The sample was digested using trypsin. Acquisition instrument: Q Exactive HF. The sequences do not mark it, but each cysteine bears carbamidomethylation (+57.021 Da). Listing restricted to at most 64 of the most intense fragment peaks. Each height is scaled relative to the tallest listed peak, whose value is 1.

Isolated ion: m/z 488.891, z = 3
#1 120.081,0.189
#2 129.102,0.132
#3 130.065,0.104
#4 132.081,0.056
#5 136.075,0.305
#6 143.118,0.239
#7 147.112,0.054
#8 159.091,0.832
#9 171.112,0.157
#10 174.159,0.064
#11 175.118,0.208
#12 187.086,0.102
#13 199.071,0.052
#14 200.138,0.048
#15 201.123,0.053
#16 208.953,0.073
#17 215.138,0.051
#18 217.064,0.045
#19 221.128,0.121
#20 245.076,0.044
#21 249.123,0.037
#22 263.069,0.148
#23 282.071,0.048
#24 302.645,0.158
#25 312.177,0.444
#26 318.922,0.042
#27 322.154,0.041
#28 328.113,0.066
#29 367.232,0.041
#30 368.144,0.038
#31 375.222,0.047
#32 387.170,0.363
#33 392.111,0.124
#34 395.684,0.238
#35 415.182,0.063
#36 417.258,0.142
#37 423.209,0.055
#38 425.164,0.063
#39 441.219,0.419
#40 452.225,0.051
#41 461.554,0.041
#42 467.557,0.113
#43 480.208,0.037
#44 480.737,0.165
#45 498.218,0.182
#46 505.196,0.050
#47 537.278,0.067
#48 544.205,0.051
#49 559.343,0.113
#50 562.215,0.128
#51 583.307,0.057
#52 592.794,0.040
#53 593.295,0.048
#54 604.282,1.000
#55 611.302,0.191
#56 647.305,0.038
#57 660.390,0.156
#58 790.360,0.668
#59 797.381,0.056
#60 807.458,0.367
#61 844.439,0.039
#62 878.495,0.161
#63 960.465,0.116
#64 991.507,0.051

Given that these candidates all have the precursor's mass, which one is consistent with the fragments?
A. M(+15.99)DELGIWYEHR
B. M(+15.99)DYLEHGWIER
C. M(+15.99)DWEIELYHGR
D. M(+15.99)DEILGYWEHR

A

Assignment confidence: high, 99%
Peak labels: 175.118 y1 +R, 312.177 y2 +H, 441.219 y3 +E, 604.282 y4 +Y, 302.645 y4²⁺, 790.360 y5 +W, 395.684 y5²⁺, 452.225 y6²⁺ +I, 960.465 y7 +G, 480.737 y7²⁺, 537.278 y8²⁺ +L, 263.069 b2 +M(+15.99)D, 392.111 b3 +E, 505.196 b4 +L, 562.215 b5 +G, 423.209 y3-H2O, 387.170 y5-NH3²⁺, 592.794 y9-H2O²⁺, 199.071 b2-CH4SO, 328.113 b3-CH4SO, 498.218 b5-CH4SO, 544.205 b5-H2O, 611.302 b6-CH4SO, 797.381 b7-CH4SO, 467.557 p-CH4SO³⁺, 143.118 internal-LG-CO, 171.112 internal-LG, 245.076 internal-DE, 415.182 internal-DELG, 136.075 Imm-Y, 159.091 Imm-W, 593.295 y9-H2O²⁺ M+1